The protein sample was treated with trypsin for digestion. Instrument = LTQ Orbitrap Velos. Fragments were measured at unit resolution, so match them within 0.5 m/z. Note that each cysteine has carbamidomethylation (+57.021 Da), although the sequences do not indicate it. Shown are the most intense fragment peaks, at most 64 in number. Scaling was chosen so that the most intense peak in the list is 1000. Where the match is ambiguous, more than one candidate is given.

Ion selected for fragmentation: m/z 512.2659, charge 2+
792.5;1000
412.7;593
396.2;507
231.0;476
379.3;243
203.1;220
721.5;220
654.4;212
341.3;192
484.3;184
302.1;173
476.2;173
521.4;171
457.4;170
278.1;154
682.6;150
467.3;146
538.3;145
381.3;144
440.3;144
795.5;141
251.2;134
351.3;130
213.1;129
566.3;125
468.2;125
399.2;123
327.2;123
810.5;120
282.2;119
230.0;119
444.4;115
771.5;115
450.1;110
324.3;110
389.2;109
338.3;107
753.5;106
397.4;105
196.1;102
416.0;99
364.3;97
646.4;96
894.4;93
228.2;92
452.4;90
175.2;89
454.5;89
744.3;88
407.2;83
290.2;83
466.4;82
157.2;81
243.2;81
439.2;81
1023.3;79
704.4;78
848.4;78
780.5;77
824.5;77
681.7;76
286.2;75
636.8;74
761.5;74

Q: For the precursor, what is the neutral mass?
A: The value is 1022.517 Da, the product of (m/z − 1.00728) and 2.

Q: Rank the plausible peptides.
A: AAQVSVSQHP (high)

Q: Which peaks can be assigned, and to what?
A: 654.4 = y6, 457.4 = b5, 538.3 = b6-H2O, 381.3 = y3, 440.3 = b5-NH3, 771.5 = b8, 753.5 = y7 or b8-H2O, 364.3 = y3-NH3, 243.2 = a3, 439.2 = b5-H2O

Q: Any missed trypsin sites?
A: The peptide contains none.

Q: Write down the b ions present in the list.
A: b5 and b8.

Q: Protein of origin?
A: GrpE protein homolog (LDBPK_300760, A0A3Q8IJ81), residues 210 to 219.